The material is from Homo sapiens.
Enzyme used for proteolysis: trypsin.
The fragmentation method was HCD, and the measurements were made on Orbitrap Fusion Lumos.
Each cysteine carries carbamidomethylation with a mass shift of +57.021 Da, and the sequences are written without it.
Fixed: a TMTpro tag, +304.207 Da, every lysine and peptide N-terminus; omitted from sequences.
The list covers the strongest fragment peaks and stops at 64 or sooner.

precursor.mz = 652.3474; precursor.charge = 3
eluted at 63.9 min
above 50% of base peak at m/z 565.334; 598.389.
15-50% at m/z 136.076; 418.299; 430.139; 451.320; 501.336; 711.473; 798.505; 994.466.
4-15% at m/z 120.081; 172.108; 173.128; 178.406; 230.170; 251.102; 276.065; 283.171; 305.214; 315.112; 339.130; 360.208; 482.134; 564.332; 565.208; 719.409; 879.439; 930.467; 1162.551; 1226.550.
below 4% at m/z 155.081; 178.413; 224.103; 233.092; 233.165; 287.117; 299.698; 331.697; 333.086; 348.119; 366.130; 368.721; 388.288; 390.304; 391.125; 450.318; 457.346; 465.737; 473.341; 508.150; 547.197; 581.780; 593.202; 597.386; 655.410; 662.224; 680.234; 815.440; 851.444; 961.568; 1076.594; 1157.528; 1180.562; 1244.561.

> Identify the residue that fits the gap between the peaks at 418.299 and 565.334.
A gap of 147.035 fits methionine (M) with oxidation, residue mass 147.035.

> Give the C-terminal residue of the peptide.
K, that is, lysine.

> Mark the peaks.
451.320: y_1 +K | 598.389: y_2 +F | 299.698: y_2++ | 711.473: y_3 +L | 798.505: y_4 +S | 961.568: y_5 +Y | 1076.594: y_6 +D | 418.299: b_1 +L | 565.334: b_2 +M[+15.9949] | 719.409: b_4 +PG | 879.439: b_5 +C | 994.466: b_6 +D | 1157.528: b_7 +Y | 1244.561: b_8 +S | 501.336: b_2-CH4SO | 655.410: b_4-CH4SO | 815.440: b_5-CH4SO | 930.467: b_6-CH4SO | 1180.562: b_8-CH4SO | 1226.550: b_8-H2O | 390.304: a_1 | 851.444: a_5 | 155.081: int. PG | 233.092: int. YS-H2O | 251.102: int. YS | 276.065: int. CD | 315.112: int. PGC | 333.086: int. GCD | 348.119: int. DYS-H2O | 366.130: int. DYS | 430.139: int. PGCD | 593.202: int. PGCDY | 680.234: int. PGCDYS | 120.081: imm F | 136.076: imm Y | 305.214: tag ion

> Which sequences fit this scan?
LM[+15.9949]PGCDYSLFK
Confidence: 0.99
Next best: none found

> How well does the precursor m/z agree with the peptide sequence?
The calculated m/z comes out at 652.3469, for an error of +0.7 ppm.

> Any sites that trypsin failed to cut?
Missed sites: 0.

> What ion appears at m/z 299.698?
The ion y_2++ accounts for m/z 299.698: the last 2 residues (FK), charge 2+.

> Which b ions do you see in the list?
b1, b2, b4, b5, b6, b7 and b8.